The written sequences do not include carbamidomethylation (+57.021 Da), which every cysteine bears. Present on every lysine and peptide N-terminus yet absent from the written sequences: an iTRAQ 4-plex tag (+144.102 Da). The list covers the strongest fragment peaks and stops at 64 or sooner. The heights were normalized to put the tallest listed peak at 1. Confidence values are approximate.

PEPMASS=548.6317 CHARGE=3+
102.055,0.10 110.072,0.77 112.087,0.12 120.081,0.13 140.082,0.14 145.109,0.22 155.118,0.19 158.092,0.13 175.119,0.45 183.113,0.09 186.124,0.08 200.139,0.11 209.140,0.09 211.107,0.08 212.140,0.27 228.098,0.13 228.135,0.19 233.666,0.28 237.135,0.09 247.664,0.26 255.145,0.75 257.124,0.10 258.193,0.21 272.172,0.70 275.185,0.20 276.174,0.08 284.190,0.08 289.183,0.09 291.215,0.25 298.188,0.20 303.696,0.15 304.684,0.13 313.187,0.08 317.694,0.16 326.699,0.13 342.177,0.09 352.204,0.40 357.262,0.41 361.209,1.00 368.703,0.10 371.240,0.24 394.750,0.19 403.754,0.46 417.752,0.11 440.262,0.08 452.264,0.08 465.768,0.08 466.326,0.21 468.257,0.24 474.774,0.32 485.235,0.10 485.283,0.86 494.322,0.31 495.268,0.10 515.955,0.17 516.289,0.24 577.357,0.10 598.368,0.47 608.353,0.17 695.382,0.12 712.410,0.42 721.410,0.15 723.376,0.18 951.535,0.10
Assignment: LVHTGS[Phospho]LNINVPR, 0.65 or LVHT[Phospho]GSLNINVPR, 0.30
Protein's organism: Mus musculus
Peak assignments (top candidate):
- 361.21: b6-H3PO4^2+
- 485.28: y4
- 110.07: imm H
- 255.15: y2-NH3
- 272.17: y2
- 598.37: y5
- 175.12: y1
- 712.41: y6
- 357.26: b2
- 474.77: b8-H3PO4^2+
- 494.32: b3
- 247.66: b3^2+
- 468.26: y4-NH3
- 371.24: y3
- 145.11: cleaved tag
- 258.19: b1
- 466.33: a3
- 298.19: b4^2+
- 228.14: int(LN)
- 317.69: b5-H2O^2+
- 721.41: b6-H3PO4
- 326.70: b5^2+
- 158.09: y1-NH3
- 695.38: y6-NH3
- 112.09: imm R-NH3
- 417.75: b7-H3PO4^2+
- 200.14: int(LN-CO)
- 577.36: b4-H2O
- 951.54: y9-H3PO4
- 237.14: int(VH)
- 342.18: int(NIN)
- 209.14: int(VH-CO)
- 289.18: b4-H2O^2+
- 186.12: y3^2+

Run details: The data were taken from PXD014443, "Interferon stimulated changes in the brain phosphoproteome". Organism(s): Mus musculus. The study asks how type I interferon (IFN-α) changes protein phosphorylation in the brain. Primary mouse microglia and astrocytes were treated with IFN-α for 0, 5, 15 and 30 min, and cerebella of transgenic GIFN39 mice with brain-targeted IFN-α production were compared with wild-type mice. Conditions were multiplexed with isobaric labels, and peptides were split into phospho-enriched and non-phosphorylated populations with HILIC fractionation. Sample details: material: primary astrocytes; extract: singly phosphorylated peptides; fraction: 2. Proteins were proteolysed with trypsin. MS instrument: Q Exactive.